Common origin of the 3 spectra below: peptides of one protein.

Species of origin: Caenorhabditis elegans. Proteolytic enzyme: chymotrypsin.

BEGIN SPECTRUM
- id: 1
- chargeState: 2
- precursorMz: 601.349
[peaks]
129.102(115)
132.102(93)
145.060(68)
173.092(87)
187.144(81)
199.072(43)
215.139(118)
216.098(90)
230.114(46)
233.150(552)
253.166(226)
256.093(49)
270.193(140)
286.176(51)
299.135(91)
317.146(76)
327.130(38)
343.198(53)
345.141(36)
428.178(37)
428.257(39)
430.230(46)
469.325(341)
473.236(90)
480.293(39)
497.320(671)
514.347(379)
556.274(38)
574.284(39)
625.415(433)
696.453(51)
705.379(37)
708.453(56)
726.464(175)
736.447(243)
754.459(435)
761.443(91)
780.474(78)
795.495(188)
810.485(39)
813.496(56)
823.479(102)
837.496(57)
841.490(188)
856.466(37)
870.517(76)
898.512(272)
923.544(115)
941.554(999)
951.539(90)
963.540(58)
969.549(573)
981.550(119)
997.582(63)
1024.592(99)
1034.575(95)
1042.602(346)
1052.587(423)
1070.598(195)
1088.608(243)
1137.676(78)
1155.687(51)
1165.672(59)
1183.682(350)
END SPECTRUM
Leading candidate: IRQVKESGATL (prob. 99%)
Fragment matches: 132.102 [y1]; 145.060 [int SG]; 173.092 [int AT]; 215.139 [y2-H2O]; 216.098 [int SGA]; 230.114 [int GAT]; 233.150 [y2]; 253.166 [b2-NH3]; 270.193 [b2]; 286.176 [y3-H2O]; 317.146 [int SGAT]; 343.198 [y4-H2O]; 345.141 [int ESGA]; 430.230 [y5-H2O]; 469.325 [a4]; 480.293 [b4-NH3]; 497.320 [b4]; 625.415 [b5]; 705.379 [y7]; 726.464 [a6]; 736.447 [b6-H2O]; 754.459 [b6]; 813.496 [a7]; 823.479 [b7-H2O]; 841.490 [b7]; 870.517 [a8]; 898.512 [b8]; 941.554 [a9]; 951.539 [b9-H2O]; 969.549 [b9]; 1042.602 [a10]; 1052.587 [b10-H2O]; 1070.598 [b10]; 1088.608 [y10]

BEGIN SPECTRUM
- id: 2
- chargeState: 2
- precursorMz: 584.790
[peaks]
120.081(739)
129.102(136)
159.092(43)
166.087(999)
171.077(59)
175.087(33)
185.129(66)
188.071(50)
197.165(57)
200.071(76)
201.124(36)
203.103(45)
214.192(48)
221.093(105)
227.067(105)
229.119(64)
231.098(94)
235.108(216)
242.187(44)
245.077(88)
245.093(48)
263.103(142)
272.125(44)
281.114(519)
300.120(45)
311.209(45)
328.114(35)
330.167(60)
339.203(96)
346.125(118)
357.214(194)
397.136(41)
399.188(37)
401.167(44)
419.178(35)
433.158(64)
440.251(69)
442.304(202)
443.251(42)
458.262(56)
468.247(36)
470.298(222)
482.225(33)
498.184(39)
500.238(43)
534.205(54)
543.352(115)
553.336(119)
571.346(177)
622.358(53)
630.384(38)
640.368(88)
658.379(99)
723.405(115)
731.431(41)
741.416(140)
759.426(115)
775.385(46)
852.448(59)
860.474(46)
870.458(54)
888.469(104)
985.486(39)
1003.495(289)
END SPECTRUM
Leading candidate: KLDITSTEDF (prob. 99%)
Fragment matches: 120.081 [imm(F)]; 166.087 [y1]; 201.124 [int LD-CO]; 203.103 [int TE-CO]; 214.192 [a2]; 227.067 [int ED-H2O]; 229.119 [int LD]; 231.098 [int TE]; 242.187 [b2]; 245.077 [int ED]; 263.103 [y2-H2O]; 281.114 [y2]; 328.114 [int TED-H2O]; 330.167 [int DIT]; 339.203 [b3-H2O]; 346.125 [int TED]; 357.214 [b3]; 419.178 [int TSTE]; 433.158 [int STED]; 442.304 [a4]; 443.251 [int LDIT]; 470.298 [b4]; 543.352 [a5]; 553.336 [b5-H2O]; 571.346 [b5]; 630.384 [a6]; 640.368 [b6-H2O]; 658.379 [b6]; 731.431 [a7]; 741.416 [b7-H2O]; 759.426 [b7]; 860.474 [a8]; 870.458 [b8-H2O]; 888.469 [b8]; 985.486 [b9-H2O]; 1003.495 [b9]

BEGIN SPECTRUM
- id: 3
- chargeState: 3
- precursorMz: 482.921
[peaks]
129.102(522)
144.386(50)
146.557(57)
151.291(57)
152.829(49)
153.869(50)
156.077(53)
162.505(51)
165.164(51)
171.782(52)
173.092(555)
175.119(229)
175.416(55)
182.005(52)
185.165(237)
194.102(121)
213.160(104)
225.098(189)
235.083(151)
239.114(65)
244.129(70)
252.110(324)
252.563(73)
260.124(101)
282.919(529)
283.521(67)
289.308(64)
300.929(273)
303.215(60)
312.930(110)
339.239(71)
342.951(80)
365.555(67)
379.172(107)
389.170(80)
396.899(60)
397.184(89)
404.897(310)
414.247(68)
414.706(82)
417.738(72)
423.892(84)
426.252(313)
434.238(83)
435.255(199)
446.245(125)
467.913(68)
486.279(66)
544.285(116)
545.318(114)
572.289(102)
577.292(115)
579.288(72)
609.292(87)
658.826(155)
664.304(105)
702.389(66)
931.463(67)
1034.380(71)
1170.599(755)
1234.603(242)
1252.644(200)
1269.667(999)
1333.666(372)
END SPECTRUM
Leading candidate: IVM[Oxidation]REQENQKR (prob. 99%)
Fragment matches: 175.119 [y1]; 185.165 [a2]; 213.160 [b2]; 303.215 [y2]; 414.247 [y3-NH3]; 544.285 [y8^2]; 545.318 [y4]; 609.292 [y9-NH3^2]; 658.826 [y10-NH3^2]; 931.463 [y7]; 1170.599 [y9-CH4SO]; 1234.603 [y9]; 1269.667 [y10-CH4SO]; 1333.666 [y10]

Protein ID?
T-complex protein 1 subunit epsilon (cct-5, P47209).

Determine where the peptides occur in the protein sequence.
IVMREQENQKR (18-28), KLDITSTEDF (264-273), IRQVKESGATL (288-298).

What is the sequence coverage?
The coverage comes to 32 of 542 residues, or 6%.